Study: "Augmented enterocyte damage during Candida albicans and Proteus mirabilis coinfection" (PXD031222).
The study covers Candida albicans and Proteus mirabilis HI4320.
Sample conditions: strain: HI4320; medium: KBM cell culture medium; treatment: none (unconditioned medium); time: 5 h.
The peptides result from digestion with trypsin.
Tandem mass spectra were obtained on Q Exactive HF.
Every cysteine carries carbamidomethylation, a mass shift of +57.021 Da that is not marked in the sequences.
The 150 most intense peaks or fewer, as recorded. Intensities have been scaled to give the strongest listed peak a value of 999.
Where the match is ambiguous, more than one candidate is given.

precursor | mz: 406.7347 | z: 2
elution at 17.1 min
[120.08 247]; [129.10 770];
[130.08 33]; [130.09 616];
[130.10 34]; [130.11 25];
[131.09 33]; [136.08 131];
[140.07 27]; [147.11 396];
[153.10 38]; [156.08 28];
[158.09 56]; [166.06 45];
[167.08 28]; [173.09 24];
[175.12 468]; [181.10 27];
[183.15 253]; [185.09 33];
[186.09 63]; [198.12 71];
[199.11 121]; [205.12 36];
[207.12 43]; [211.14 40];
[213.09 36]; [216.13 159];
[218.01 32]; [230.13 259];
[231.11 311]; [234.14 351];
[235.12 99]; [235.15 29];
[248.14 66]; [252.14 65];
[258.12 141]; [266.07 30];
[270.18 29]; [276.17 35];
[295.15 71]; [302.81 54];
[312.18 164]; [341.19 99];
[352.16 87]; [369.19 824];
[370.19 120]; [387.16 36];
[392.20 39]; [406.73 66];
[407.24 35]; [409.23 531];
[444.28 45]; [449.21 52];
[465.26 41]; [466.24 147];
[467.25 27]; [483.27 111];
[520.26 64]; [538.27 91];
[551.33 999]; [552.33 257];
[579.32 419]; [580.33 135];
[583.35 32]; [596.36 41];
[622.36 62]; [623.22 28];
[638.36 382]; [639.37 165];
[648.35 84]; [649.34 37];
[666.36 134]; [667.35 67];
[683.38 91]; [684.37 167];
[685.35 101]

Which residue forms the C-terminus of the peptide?
K (lysine).

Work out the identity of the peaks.
- 147.11: y1 +K
- 234.14: y2 +S
- 444.28: y4 +PI
- 213.09: b2 +[Gln->pyro-Glu]-QT
- 369.19: b3 +R
- 466.24: b4 +P
- 579.32: b5 +I
- 666.36: b6 +S
- 129.10: y1-H2O
- 130.09: y1-NH3
- 216.13: y2-H2O
- 583.35: y5-NH3
- 352.16: b3-NH3
- 449.21: b4-NH3
- 648.35: b6-H2O
- 185.09: a2
- 341.19: a3
- 551.33: a5
- 638.36: a6
- 406.73: prec^2+
- 131.09: y1-NH3 isotope
- 370.19: b3 isotope
- 407.24: prec^2+ isotope
- 467.25: b4 isotope
- 552.33: a5 isotope
- 580.33: b5 isotope
- 639.37: a6 isotope

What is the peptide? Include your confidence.
[Gln->pyro-Glu]-QTRPISK
ID confidence: 95%
Other candidates: none

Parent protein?
Small ribosomal subunit protein uS17 (rpsQ, B4F1J3, Proteus mirabilis), residues 63 to 69; it is shared, with other genes numbering 1.

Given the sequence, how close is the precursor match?
The calculated m/z comes out at 406.7349, for an error of -0.4 ppm.

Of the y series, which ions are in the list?
y1, y2 and y4.

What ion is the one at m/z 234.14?
Ion: y2. m/z: 234.14. Corresponds to the last 2 residues (SK), charge 1+.